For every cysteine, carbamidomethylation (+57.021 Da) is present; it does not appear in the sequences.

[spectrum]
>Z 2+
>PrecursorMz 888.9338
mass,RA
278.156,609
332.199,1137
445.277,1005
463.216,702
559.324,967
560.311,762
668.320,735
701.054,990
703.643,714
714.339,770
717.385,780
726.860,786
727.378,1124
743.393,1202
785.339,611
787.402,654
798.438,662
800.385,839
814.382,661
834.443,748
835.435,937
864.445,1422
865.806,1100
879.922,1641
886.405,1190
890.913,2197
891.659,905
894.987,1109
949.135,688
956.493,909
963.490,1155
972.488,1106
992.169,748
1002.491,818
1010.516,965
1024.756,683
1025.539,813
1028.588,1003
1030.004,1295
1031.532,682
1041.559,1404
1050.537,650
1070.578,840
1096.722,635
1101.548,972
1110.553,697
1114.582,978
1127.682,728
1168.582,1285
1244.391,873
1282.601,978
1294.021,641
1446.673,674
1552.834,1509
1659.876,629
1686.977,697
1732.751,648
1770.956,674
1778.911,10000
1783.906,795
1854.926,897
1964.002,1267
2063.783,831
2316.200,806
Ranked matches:
1. FAIYDGFEGFANGQIK	90%
Theoretical neutral mass: 1775.8519 Da | Share of listed intensity explained: 14% | Cleavages seen: 7 of 15 | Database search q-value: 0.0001 | Species: Mus musculus | Precursor neutral mass: 1775.853 Da | Termini: one end was not made by the enzyme
Peak annotations: 332.199 (b3), 445.277 (y4), 559.324 (y5), 714.339 (y13-H2O++), 814.382 (b7), 834.443 (y8), 879.922 (precursor-H2O++), 963.490 (y9), 1110.553 (y10), 1282.601 (y12)

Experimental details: Organism: Mus musculus. The study examines the role of Lima1 in mouse embryos and pluripotent stem cells, including its control by the naive pluripotency circuit and its function in membrane blebbing and mitochondrial energetics. This proteomics dataset identifies potential Lima1 interactors by proximity-dependent biotinylation followed by enrichment of biotinylated peptides. Experimental condition: treatment: proximity-dependent biotinylation of Lima1 interactors; extract: anti-biotin antibody enrichment of biotinylated peptides. Protein cleavage by trypsin. Instrument | timsTOF Pro. Peaks come from MaxQuant's processed lists, in which most multiply charged fragments are given as 1+.